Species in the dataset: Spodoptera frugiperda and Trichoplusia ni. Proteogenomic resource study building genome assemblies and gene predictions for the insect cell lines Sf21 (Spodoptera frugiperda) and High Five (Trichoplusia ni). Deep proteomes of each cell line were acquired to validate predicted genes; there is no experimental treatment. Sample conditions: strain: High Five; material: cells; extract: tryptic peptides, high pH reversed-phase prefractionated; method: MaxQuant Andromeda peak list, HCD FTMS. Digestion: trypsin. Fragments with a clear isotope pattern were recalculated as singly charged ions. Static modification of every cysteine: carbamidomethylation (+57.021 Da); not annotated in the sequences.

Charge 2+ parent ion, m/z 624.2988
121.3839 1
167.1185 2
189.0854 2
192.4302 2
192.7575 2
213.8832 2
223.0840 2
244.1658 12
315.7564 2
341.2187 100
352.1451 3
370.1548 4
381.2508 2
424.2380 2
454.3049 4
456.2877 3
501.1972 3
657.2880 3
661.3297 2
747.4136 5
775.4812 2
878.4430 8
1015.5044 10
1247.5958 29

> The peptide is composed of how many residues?
11 residues in total.

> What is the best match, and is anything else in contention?
MTHMVGSYPPK (prob. 0.99)

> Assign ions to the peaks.
244.1658 = y2; 341.2187 = y3; 352.1451 = b3-H2O; 370.1548 = b3; 501.1972 = b4; 657.2880 = b6; 878.4430 = y8; 1015.5044 = y9; 1247.5958 = precursor

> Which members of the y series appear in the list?
y2, y3, y8 and y9.

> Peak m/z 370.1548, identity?
The peak at m/z 370.1548 is assigned to b3, which represents the first 3 residues (MTH), charge 1+.